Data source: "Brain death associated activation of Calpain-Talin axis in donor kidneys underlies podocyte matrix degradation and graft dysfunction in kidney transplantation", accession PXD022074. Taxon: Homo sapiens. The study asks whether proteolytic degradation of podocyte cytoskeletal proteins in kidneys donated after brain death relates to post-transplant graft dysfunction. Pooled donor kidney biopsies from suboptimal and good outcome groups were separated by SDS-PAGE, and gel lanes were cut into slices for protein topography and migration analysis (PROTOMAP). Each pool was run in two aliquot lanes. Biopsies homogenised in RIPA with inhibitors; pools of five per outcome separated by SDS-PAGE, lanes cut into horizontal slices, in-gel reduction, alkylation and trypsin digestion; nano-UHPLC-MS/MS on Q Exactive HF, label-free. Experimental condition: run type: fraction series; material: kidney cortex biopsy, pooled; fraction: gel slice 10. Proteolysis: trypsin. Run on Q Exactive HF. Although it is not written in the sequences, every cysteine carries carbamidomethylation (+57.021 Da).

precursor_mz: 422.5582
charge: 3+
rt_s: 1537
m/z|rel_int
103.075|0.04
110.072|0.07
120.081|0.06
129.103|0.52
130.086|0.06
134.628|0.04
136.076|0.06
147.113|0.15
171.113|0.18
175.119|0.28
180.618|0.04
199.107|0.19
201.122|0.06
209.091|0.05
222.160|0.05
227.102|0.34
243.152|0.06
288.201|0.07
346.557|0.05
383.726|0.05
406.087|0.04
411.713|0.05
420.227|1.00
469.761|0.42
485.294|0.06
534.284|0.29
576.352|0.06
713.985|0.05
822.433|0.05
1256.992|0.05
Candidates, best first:
#1 TPEVPAGEGPRR, 0.90
Mods: none
Error: +0.3 ppm
Explained intensity: 65%
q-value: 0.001
Protein: TRIO and F-actin-binding protein (TRIOBP, Q9H2D6)
Protein positions: 1997-2008
Precursor neutral mass: 1264.653 Da
Residues whose order the peaks leave open: T1-P2, P5-E8, G9-R11
Peaks accounted for:
- a2, 171.113
- y1, 175.119
- b2, 199.107
- int(PE-H2O), 209.091
- int(PE), 227.102
- y4(2+), 243.152
- y8-NH3(2+), 411.713
- y8(2+), 420.227
- y9(2+), 469.761
- y4, 485.294
- y10(2+), 534.284